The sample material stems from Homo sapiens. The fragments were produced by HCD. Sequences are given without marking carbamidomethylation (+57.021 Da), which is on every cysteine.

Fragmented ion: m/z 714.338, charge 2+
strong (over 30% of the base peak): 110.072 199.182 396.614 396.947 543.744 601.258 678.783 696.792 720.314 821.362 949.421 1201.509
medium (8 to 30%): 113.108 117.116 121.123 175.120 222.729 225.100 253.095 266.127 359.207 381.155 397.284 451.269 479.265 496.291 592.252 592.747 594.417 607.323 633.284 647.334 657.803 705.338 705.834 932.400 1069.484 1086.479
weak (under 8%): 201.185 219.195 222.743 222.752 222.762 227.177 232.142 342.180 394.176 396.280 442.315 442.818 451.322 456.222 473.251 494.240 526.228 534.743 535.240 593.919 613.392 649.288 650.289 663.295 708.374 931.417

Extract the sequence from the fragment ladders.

Precursor at m/z 714.338 and 2+, hence neutral mass 1426.661 Da.

For the y series, read from the C-terminus and start from water plus a proton (19.018):
y1 175.120: +156.102 = R
y3 359.207: +184.087 = a mass that would fit P + S
y4 473.251: +114.044 = N
y5 633.284: +160.033 = C(+57.02)
y6 720.314: +87.030 = S
y7 821.362: +101.048 = T
y8 949.421: +128.059 = Q
y9 1086.479: +137.058 = H
y10 1201.509: +115.030 = D
Final y -> MH+: 226.16 = possibly L/I + L/I

b-ion series, N-terminus onward, starting at 1.007 (a proton):
b2 227.177: +226.170 = possibly L/I + L/I
b4 479.265: +252.088 = a mass that would fit D + H
b5 607.323: +128.058 = Q
b6 708.374: +101.051 = T
b(n) 1069.484: +361.110 = a gap of unknown composition
From the last b ion to the whole peptide (MH+ - H2O): 340.17 = a gap of unknown composition

That gives <gap 226.170>DHQTSCN<gap 184.087>R; these steps do not settle the rest.

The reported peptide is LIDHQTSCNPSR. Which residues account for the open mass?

LI weighs 226.168, for the gap of 226.170.
PS weighs 184.085, for the gap of 184.087.
Total: 1426.662 Da calculated, 1426.661 Da from the precursor.

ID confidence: 99%
Peak identities: 175.120 -> y1; 359.207 -> y3; 473.251 -> y4; 633.284 -> y5; 720.314 -> y6; 821.362 -> y7; 949.421 -> y8; 1086.479 -> y9; 543.744 -> y9(2+); 1201.509 -> y10; 601.258 -> y10(2+); 657.803 -> y11(2+); 227.177 -> b2; 479.265 -> b4; 607.323 -> b5; 708.374 -> b6; 1069.484 -> b9; 535.240 -> b9(2+); 342.180 -> y3-NH3; 456.222 -> y4-NH3; 931.417 -> y8-H2O; 932.400 -> y8-NH3; 534.743 -> y9-H2O(2+); 592.252 -> y10-H2O(2+); 592.747 -> y10-NH3(2+); 649.288 -> y11-NH3(2+); 199.182 -> a2; 451.269 -> a4; 705.338 -> prec-H2O(2+); 705.834 -> prec-NH3(2+); 225.100 -> DH-CO internal; 253.095 -> DH internal; 266.127 -> HQ internal; 381.155 -> DHQ internal; 494.240 -> IDHQ internal; 110.072 -> H immonium